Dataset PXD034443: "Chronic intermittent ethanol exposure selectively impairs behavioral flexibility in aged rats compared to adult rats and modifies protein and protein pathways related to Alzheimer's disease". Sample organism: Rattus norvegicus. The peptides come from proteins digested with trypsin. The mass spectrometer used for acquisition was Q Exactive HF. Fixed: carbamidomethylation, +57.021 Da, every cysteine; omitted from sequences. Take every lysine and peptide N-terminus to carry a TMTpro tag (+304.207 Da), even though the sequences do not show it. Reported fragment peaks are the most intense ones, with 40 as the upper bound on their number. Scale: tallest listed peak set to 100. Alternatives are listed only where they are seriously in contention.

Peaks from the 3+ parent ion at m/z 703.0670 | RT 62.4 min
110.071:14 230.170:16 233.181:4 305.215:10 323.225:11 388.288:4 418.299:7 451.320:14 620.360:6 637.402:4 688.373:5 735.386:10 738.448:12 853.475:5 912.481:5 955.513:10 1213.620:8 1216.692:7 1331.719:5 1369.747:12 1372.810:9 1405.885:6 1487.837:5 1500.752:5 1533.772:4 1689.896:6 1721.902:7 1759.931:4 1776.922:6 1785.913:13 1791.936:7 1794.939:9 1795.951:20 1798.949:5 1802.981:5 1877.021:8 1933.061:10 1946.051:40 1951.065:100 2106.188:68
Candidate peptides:
1) LSDDSKDTWK (0.99)
Monoisotopic mass: 2106.1779 Da
Precursor mass error: +0.6 ppm
Intensity explained: 20%
Bond coverage: 7 of 9
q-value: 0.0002
Protein match: Ubiquitin carboxyl-terminal hydrolase 8 (Usp8, D3ZN39)
Protein positions: 239-248
Species: Rattus norvegicus
Measured neutral mass: 2106.179 Da
Order not fixed by the main ion series: S2-D3, S5-K6
Fragment annotation: 451.32 y1, 637.40 y2, 738.45 y3, 853.48 y4, 1372.81 y6, 1487.84 y7, 1689.90 y9, 418.30 b1, 620.36 b3, 735.39 b4, 1369.75 b7, 305.22 whole tag